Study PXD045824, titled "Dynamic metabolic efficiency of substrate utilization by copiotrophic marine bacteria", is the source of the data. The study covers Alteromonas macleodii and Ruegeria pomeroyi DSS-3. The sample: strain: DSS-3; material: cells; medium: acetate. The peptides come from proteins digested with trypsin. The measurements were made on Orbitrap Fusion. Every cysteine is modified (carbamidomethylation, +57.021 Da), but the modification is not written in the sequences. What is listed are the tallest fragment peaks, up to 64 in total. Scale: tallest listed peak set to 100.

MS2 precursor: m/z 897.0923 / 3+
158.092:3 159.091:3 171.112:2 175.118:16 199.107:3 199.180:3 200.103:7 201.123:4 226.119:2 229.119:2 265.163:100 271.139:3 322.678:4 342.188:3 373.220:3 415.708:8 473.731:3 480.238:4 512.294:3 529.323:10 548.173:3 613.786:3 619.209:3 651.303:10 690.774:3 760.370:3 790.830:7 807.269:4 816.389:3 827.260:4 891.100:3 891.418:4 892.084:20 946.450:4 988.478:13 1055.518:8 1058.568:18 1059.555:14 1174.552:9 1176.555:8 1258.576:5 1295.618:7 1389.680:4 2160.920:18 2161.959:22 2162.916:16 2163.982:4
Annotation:
mz,ion
175.12,y1+ +R
529.32,y4+ +PTR
265.16,y4++
322.68,y5++ +D
415.71,y7++ +GE
480.24,y8++ +E
651.30,y12++
1174.55,y21++
342.19,b3+ +NAR
760.37,b7+
946.45,b8+ +W
473.73,b8++
1059.56,b9+ +I
2160.92,b20+
512.29,y4-NH3+
613.79,y11-H2O++
158.09,a2+
891.10,parent-H2O+++
891.42,parent-NH3+++
171.11,PT-CO internal
199.11,PT internal
201.12,VE-CO internal
229.12,VE internal
159.09,W immonium
Top candidate: NARPTYGWIAEEGGVEEGEDPTRR (prob. 0.90)
Calculated mass: 2688.2528 Da; Matched intensity: 58%; Bond coverage: 10 of 23; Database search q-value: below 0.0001; Protein: Inositol-1-monophosphatase (SPO3012, Q5LP40); Position in protein: 59-82